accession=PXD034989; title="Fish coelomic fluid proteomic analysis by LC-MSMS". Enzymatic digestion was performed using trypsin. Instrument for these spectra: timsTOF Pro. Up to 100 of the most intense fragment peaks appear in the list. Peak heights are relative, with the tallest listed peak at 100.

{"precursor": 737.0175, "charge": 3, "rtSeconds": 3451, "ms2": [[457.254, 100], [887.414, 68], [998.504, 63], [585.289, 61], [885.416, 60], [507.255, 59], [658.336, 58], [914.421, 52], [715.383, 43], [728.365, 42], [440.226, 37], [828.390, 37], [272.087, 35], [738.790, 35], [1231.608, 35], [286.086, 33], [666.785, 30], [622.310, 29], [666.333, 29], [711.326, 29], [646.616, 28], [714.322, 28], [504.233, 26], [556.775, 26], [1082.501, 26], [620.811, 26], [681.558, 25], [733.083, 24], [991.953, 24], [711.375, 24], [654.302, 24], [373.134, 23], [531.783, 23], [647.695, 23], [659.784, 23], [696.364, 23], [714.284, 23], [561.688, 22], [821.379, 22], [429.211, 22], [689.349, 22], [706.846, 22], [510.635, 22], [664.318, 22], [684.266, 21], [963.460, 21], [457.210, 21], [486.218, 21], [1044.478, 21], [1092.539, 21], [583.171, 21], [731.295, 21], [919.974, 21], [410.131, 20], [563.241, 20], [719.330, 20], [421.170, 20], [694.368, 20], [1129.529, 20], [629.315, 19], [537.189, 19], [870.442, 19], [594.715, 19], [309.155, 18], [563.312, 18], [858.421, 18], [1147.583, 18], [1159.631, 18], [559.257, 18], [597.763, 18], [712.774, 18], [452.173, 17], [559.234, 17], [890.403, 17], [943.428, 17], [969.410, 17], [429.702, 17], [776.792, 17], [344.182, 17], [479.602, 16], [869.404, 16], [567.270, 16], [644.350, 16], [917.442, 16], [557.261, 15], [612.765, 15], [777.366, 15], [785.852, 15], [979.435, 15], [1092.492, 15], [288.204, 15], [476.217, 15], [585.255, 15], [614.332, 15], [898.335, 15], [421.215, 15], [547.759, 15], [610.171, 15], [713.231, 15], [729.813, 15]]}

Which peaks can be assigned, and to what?
y4 457.254, y7 +AAE 728.365, y8++ +E 429.211, y9 +G 914.421, y10++ +V 507.255, y12++ +LN 620.811, y16++ 870.442, b4 373.134, b7 +PQI 711.326, b9 +EE 969.410, b10 +L 1082.501, y4-NH3 440.226, b5-H2O 452.173

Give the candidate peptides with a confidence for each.
ADADPQIEELNVGEAAEPQGR, probability 99%

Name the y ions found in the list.
y4, y7, y8, y9, y10, y12 and y16.

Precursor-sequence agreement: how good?
The calculated m/z is 737.0171, so the error is +0.5 ppm.

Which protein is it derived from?
Cartilage acidic protein 1a (LOC110485474, A0A8K9URX9, Oncorhynchus mykiss), residues 376 to 396; it is shared, with other genes numbering 2.

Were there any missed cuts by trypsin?
Count: 0.